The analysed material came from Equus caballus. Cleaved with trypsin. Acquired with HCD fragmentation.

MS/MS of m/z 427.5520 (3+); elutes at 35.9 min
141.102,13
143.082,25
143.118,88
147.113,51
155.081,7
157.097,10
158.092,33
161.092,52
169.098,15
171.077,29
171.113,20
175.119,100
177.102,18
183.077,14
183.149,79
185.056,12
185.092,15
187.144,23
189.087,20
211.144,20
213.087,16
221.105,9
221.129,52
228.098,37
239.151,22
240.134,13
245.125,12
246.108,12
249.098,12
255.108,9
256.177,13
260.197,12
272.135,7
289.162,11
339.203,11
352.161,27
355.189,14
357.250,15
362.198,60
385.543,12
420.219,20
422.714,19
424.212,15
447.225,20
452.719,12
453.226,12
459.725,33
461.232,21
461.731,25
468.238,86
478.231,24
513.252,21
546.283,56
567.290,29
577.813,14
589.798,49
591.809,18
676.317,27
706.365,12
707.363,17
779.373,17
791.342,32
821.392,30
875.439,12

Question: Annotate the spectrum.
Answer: 158.092 is y1-NH3, 175.119 is y1, 221.129 is a2, 272.135 is y2-NH3, 289.162 is y2, 452.719 is y7(2+), 513.252 is y4, 676.317 is y5, 791.342 is y6

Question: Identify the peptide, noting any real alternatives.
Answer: TFKIDYSHNR
Probability: 0.99

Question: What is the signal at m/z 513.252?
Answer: At m/z 513.252 the ion is y4, which denotes the last 4 residues (SHNR), charge 1+.

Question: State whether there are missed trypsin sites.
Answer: 1 skipped, after K3.

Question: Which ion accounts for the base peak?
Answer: Peak at m/z 175.119, assigned y1: the last residue (R), charge 1+.